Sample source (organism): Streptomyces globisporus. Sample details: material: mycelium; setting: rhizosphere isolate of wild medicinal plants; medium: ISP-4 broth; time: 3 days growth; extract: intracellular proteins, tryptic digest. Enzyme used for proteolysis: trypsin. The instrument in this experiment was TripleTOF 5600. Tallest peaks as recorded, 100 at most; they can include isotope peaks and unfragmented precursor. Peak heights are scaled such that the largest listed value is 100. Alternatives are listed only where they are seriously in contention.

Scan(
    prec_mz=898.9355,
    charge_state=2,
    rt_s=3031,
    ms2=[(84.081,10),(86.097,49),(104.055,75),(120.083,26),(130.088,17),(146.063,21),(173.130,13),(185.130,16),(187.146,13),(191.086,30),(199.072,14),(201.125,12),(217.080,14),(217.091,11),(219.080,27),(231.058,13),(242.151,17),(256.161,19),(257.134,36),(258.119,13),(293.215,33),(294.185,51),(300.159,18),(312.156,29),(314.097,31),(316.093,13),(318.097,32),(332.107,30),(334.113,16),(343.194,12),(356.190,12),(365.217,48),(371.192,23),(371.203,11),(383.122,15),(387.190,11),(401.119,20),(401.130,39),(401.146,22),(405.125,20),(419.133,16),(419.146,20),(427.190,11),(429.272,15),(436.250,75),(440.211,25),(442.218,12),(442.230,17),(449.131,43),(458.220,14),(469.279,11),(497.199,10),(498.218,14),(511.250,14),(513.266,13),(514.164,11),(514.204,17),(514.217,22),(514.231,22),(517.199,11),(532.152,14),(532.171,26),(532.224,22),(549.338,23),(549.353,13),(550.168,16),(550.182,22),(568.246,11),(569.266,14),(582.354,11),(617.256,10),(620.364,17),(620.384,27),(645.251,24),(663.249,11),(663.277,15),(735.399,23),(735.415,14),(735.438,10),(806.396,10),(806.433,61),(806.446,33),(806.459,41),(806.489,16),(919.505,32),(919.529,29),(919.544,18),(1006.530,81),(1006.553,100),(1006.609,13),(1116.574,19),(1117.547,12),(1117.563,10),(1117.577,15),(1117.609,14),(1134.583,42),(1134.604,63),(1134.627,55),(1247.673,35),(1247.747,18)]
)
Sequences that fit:
  MSDDTLQSIADAIAAFK, 0.99
Modified residues: none; Molecular formula: C77H125N19O28S; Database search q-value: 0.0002; From protein: ATP synthase subunit alpha (atpA, A0ABN8UT89); Location: 493-509; Organism: Streptomyces globisporus
Annotated peaks: 84.081 imm K-NH3, 86.097 imm L/I, 104.055 imm M, 120.083 imm F, 130.088 y1-NH3, 191.086 a2, 219.080 b2, 294.185 y2, 314.097 int(DDT-H2O), 316.093 b3-H2O, 332.107 int(DDT), 334.113 b3, 365.217 y3, 371.192 int(IADA), 387.190 int(SIAD), 436.250 y4, 449.131 b4, 532.171 b5-H2O, 549.338 y5, 550.182 b5, 620.384 y6, 645.251 b6-H2O, 663.277 b6, 735.399 y7, 806.446 y8, 919.529 y9, 1006.553 y10, 1117.609 y11-NH3, 1134.604 y11